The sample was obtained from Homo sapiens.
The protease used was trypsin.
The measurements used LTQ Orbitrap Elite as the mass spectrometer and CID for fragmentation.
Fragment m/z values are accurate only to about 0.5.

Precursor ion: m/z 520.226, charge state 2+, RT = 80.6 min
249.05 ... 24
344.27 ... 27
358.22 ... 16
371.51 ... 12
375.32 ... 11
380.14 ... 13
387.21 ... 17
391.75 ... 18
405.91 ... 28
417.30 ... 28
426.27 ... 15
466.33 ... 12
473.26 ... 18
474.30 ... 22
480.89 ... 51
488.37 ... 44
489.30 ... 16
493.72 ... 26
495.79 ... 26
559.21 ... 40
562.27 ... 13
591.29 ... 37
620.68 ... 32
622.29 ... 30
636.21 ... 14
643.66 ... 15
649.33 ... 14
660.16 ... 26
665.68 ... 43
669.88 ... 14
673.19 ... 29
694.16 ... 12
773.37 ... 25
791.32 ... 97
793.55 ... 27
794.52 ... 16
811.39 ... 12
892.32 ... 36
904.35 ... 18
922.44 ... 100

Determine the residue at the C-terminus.
Valine, i.e. V.

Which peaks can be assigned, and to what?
[(249.05, "y2"), (380.14, "y3"), (480.89, "y4"), (811.39, "y7"), (344.27, "b3"), (559.21, "b5"), (660.16, "b6"), (791.32, "b7"), (922.44, "b8"), (773.37, "b7-H2O"), (904.35, "b8-H2O")]

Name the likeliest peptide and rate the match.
{"DLDSQTMMV": 0.99}

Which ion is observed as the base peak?
m/z: 922.44 | Ion: b8 | Description: the first 8 residues (DLDSQTMM), charge 1+

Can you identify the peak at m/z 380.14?
What appears at m/z 380.14 is y3, namely the last 3 residues (MMV), charge 1+.

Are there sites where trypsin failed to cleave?
No missed sites.

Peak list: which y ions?
y2, y3, y4 and y7.